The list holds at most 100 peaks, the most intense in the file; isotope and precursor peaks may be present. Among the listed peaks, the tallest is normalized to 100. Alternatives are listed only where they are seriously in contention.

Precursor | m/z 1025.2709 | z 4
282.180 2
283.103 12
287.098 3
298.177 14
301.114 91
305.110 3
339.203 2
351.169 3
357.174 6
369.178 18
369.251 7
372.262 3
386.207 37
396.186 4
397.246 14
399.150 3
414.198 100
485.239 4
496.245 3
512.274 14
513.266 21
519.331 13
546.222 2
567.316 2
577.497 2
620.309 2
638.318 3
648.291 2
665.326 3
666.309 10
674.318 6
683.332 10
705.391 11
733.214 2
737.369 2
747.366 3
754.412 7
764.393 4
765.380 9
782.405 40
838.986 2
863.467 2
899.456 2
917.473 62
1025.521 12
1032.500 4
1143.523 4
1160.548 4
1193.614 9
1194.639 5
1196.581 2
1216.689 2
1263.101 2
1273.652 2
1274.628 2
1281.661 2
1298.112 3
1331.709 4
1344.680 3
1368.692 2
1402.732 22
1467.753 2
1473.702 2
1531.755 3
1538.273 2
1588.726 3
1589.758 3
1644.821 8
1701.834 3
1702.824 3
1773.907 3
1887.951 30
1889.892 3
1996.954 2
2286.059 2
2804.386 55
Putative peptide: (+42.01)-SGNIVPSIVDGNVPIAGLDQLSAHLDEAIQDPDADFKPK (0.90)
PTMs: acetylation on the N-terminus; Molecular formula: C180H285N47O62; Theoretical neutral mass: 4097.0593 Da; Precursor mass error: -1.2 ppm; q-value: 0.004; Precursor neutral mass: 4097.054 Da
Ion assignments:
internal PIA 282.180
b3-H2O 283.103
internal DGN 287.098
internal PSI 298.177
b3 301.114
internal PIAG 339.203
internal LDQ 357.174
y3 372.262
a4 386.207
b4-H2O 396.186
internal IVPS 397.246
internal DPDA 399.150
b4 414.198
b5-NH3 496.245
internal PSIVD 512.274
b5 513.266
y4 519.331
internal PDADF 546.222
internal PIAGLD 567.316
internal PDADFK 674.318
y6 705.391
y13 2+ 737.369
y8-H2O 899.456
y8 917.473
y9 1032.500
y10-NH3 1143.523
y10 1160.548
y11 1273.652
y12 1344.680
b27-H2O 2+ 1368.692
y26 2+ 1402.732
y13 1473.702
y14 1588.726
y31 2+ 1644.821
y15 1701.834
y15 iso1 1702.824
y18 1996.954
y26 2804.386

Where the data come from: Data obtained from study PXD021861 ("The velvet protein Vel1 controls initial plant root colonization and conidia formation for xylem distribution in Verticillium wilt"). The sample derives from Verticillium dahliae JR2. Sample details: strain: JR2; material: mycelium; medium: potato dextrose medium; time: 72 h growth; extract: GFP-Trap affinity pull-down. Protease: trypsin. Acquisition was done on Q Exactive HF. Charge deconvolution was applied to those fragments whose charge was readable.